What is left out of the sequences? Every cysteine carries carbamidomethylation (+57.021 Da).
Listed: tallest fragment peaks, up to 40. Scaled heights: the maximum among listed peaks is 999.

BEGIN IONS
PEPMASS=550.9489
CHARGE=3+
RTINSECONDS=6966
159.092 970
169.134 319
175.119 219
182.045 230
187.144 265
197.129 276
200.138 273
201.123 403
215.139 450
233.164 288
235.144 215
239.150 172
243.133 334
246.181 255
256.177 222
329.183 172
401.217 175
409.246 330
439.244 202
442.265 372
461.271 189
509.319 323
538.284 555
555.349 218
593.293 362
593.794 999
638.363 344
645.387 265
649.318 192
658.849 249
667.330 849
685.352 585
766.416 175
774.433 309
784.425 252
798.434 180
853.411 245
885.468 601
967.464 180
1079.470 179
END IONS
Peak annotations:
y2 +VK: 246.181
y3 +Y: 409.246
y4 +E: 538.284
y5 +E: 667.330
y6 +W: 853.411
y7 +N: 967.464
b2 +AK: 200.138
b3 +E: 329.183
b4 +I: 442.265
b5 +L: 555.349
b7 +EN: 798.434
y5-H2O: 649.318
y8-NH3: 1079.470
immonium W: 159.092
Candidate: AKEILENWEEYVK
Chance of being right: 99%
PTMs: none
Elemental formula: C76H115N17O24
Calculated mass: 1649.8301 Da
Intensity explained: 37%
Cleavages seen: 10 of 12
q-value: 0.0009
Source protein: Glutamate synthase [NADPH] large chain (gltB, O67512)
Protein's organism: Aquifex aeolicus
Neutral mass: 1649.825 Da
Residues whose order the peaks leave open: A1-K2, V12-K13
Probably co-isolated: VRPGVEQTVYDFIK (3+), giving b2 256.177, b5 509.319, b6 638.363, y5 685.352, b7 766.416, y6 784.425, y7 885.468

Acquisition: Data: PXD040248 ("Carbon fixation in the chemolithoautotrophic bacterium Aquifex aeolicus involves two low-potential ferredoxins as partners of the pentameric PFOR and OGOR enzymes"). The biological material was derived from Aquifex aeolicus. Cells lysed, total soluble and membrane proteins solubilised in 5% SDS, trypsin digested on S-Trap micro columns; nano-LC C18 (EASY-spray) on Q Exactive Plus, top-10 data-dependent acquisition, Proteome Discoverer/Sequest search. Experimental condition: strain: VF5; material: cells; medium: SME mineral medium with H2/CO2 and thiosulfate; time: late exponential phase; extract: soluble fraction. Enzyme: trypsin. The experiment used HCD for fragmentation.